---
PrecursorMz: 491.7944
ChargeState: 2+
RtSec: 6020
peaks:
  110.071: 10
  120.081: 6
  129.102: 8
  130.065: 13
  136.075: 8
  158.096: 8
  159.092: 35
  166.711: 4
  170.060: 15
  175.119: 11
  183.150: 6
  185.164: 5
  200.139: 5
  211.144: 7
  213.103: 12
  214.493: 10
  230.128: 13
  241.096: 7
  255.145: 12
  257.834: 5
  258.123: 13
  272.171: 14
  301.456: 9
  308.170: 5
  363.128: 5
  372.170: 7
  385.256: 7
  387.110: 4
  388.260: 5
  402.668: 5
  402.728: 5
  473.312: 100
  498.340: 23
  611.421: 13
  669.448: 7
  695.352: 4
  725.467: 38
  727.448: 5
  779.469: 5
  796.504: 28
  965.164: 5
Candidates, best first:
* WANIILPR	0.99
Calculated mass: 981.5760 Da
Precursor mass error: -1.8 ppm
Observed mass: 981.574 Da
Identified fragments:
m/z 159.09: imm. W
m/z 175.12: y1
m/z 183.15: int(LP-CO)
m/z 211.14: int(LP)
m/z 230.13: a2
m/z 255.15: y2-NH3
m/z 258.12: b2
m/z 272.17: y2
m/z 372.17: b3
m/z 385.26: y3
m/z 498.34: y4
m/z 611.42: y5
m/z 725.47: y6
m/z 796.50: y7

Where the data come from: Sampled organism(s): Sus scrofa domesticus. The proteins underwent trypsin digestion. The instrument was Q Exactive HF, and the fragmentation method was HCD.